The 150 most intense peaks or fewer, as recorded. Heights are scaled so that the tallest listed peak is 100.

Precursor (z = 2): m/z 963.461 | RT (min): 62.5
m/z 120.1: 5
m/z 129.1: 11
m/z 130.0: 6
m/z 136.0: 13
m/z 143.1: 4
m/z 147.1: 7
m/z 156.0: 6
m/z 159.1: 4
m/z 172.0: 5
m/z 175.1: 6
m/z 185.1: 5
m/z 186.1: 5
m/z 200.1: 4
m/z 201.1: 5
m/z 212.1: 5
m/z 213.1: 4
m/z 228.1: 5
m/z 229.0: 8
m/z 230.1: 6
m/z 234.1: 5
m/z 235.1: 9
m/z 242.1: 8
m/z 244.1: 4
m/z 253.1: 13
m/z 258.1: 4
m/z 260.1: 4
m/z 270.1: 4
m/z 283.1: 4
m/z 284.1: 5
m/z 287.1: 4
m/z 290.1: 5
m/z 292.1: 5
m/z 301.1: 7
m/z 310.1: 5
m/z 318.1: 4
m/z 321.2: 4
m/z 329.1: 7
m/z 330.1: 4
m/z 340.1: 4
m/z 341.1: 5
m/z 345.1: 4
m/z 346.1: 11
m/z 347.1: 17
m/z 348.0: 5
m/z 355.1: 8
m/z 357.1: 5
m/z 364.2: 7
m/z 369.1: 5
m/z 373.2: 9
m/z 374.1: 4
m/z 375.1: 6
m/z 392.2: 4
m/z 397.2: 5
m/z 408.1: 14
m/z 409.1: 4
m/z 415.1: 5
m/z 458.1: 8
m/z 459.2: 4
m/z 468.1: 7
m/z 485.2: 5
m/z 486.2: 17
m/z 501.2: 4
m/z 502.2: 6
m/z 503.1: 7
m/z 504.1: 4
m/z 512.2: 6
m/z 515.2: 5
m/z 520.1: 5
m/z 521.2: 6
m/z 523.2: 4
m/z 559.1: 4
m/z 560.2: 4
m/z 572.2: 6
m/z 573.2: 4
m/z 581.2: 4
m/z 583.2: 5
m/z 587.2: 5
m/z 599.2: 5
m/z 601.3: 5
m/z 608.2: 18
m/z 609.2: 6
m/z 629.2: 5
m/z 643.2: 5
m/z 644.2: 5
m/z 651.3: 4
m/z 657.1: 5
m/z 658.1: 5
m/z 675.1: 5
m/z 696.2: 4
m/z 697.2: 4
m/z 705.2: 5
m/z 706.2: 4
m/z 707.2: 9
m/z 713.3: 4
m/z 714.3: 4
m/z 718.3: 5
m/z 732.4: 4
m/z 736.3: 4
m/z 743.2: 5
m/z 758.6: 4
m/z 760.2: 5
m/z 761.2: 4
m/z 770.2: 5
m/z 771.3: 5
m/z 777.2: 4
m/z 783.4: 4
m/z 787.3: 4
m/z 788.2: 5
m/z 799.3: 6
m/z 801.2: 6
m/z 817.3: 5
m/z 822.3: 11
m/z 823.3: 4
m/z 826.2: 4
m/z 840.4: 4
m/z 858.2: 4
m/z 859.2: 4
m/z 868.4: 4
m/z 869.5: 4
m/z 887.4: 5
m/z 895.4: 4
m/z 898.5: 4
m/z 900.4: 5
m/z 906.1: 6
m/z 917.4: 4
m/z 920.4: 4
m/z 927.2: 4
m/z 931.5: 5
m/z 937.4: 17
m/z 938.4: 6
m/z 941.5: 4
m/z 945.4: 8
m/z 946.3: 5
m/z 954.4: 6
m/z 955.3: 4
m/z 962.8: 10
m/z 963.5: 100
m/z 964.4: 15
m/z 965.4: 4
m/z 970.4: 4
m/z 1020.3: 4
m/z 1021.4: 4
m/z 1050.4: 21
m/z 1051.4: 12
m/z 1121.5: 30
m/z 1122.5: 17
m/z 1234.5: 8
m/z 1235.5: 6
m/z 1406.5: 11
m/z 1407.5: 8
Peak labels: 147.1 y1, 234.1 y2, 321.2 y3, 408.1 y4, 521.2 y5, 608.2 y6, 707.2 y7, 822.3 y8, 937.4 y9, 1050.4 y10, 1121.5 y11, 1406.5 y14, 172.0 b2, 229.0 b3, 392.2 b4, 520.1 b5, 129.1 y1-H2O, 920.4 y9-NH3, 212.1 b3-NH3, 375.1 b4-NH3, 502.2 b5-H2O, 503.1 b5-NH3, 559.1 b6-H2O, 560.2 b6-NH3, 675.1 b7-NH3, 787.3 b8-H2O, 788.2 b8-NH3, 777.2 a8, 954.4 precursor-H2O++, 136.0 immonium Y, 409.1 y4 M+1, 609.2 y6 M+1, 823.3 y8 M+1, 938.4 y9 M+1, 1051.4 y10 M+1, 1122.5 y11 M+1, 1407.5 y14 M+1
Ranking:
* GNGYQGDIALDDVSISSSK: 0.99
Bonds covered: 15 of 18
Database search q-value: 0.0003
Protein match: MAM domain-containing protein (A0A913XHK4)
Position in protein: 1358-1376
Neutral mass: 1924.907 Da
Stretches of unproven order: G1-N2, G6-I8

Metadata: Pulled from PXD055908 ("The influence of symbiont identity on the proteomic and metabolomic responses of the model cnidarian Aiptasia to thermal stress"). The biological source of the sample is Exaiptasia diaphana. Recorded for this sample: material: host tissue fraction (symbionts removed). Digestion protease: trypsin. Instrument: Orbitrap Fusion Lumos (fragmentation by HCD). The fragment scans are low resolution (about ±0.5 m/z).